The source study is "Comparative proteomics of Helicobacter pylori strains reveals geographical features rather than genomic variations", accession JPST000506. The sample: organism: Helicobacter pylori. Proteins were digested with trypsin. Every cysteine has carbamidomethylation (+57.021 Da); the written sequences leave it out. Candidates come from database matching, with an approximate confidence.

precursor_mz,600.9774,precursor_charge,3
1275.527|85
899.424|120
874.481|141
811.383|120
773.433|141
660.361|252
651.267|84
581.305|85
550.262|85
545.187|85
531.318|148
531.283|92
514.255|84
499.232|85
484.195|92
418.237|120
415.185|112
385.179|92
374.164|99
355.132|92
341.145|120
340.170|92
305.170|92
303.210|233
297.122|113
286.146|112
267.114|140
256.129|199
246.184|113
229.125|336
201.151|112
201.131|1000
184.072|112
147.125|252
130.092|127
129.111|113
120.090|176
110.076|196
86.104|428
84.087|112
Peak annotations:
- y2, 246.184
- y3, 303.210
- y4, 418.237
- y5, 531.318
- y6, 660.361
- y7, 773.433
- y8, 874.481
- b2, 229.125
- y1-NH3, 130.092
- a2, 201.131
- int(PSA), 256.129
- int(LN[Deamidated]G), 286.146
- int(PSAE), 385.179
- int(ELN[Deamidated]G), 415.185
Likeliest peptide: DILPSAENSTLELN[Deamidated]GVK
Conf.: confident
Next best: n/a
Mods: deamidation on N14
Molecular formula: C77H129N19O30
Mass error: -2.7 ppm
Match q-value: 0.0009
Species: Helicobacter pylori
Precursor neutral mass: 1799.910 Da